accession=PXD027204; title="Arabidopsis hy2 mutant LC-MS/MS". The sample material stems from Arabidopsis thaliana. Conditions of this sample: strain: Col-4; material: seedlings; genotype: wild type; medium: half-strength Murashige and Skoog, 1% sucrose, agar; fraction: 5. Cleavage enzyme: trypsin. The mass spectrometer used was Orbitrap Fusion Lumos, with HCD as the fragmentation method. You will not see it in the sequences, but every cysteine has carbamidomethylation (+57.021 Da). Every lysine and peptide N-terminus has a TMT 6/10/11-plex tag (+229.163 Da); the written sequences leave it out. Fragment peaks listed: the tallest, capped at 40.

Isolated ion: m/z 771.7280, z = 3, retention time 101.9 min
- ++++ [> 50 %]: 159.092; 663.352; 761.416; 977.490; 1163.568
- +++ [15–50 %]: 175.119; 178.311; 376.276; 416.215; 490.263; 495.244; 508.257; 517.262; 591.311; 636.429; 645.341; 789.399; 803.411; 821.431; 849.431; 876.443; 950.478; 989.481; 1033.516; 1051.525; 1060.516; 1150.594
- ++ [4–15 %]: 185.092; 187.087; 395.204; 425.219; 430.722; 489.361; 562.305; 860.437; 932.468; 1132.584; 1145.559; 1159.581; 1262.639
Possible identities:
1. SSTGTWTTVWTDGLTSLDR: 99%
Elemental formula: C98[13C]4H158N25[15N]O35; Theoretical neutral mass: 2312.1487 Da; Precursor mass error: +5.8 ppm; Explained intensity: 71%; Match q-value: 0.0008; Termini: one end was not made by the enzyme; Order not shown by the fragments: S1-G4, G13-L14, S16-D18
Explained peaks:
159.092  imm(W)
175.119  y1
490.263  y4
562.305  b4
591.311  y5
645.341  b5-H2O
663.352  b5
761.416  y7
821.431  a6
849.431  b6
876.443  y8
932.468  b7-H2O
950.478  b7
977.490  y9
1033.516  b8-H2O
1051.525  b8
1132.584  b9-H2O
1145.559  y10-H2O
1150.594  b9
1163.568  y10
1262.639  y11